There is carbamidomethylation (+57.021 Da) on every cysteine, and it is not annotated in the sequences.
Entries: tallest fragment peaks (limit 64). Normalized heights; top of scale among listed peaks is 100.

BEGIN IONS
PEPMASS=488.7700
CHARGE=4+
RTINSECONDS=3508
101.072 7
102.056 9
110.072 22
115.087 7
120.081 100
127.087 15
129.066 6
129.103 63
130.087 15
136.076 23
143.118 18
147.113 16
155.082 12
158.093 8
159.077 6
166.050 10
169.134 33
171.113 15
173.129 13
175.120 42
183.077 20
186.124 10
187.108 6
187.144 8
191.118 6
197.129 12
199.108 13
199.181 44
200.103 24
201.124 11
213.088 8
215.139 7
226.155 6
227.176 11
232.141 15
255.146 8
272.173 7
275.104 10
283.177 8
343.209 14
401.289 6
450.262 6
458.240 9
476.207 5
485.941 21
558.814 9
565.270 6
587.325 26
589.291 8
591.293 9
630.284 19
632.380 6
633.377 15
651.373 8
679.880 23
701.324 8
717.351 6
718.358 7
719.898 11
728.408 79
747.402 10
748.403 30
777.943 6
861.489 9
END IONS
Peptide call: AQTPVPGKGPFGREELLR [90%]
Molecular formula: C87H142N26O25 | Calculated monoisotopic mass: 1951.0639 Da | Mass error: -6.7 ppm | Source protein: Rho guanine nucleotide exchange factor 2 (ARHGEF2, Q92974) | Position in protein: 453-470 | Species: Homo sapiens | Observed mass: 1951.051 Da
What each peak is:
* 101.072 = imm. Q
* 102.056 = imm. E
* 120.081 = imm. F
* 158.093 = y(1)-NH3
* 175.120 = y(1)
* 183.077 = b(2)-NH3
* 200.103 = b(2)
* 283.177 = int(PGK)
* 401.289 = y(3)
* 485.941 = y(13)³⁺
* 558.814 = y(9)²⁺
* 587.325 = y(10)²⁺
* 651.373 = y(11)²⁺
* 679.880 = y(12)²⁺
* 719.898 = y(13)-NH3²⁺
* 728.408 = y(13)²⁺
* 777.943 = y(14)²⁺

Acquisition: This sample is of Homo sapiens origin. Conditions of this sample: material: peripheral blood mononuclear cells; treatment: inflammatory stimulation; extract: nuclear proteins; method: Q Exactive LC-MS/MS. Protease: trypsin. Fragmentation mode: HCD.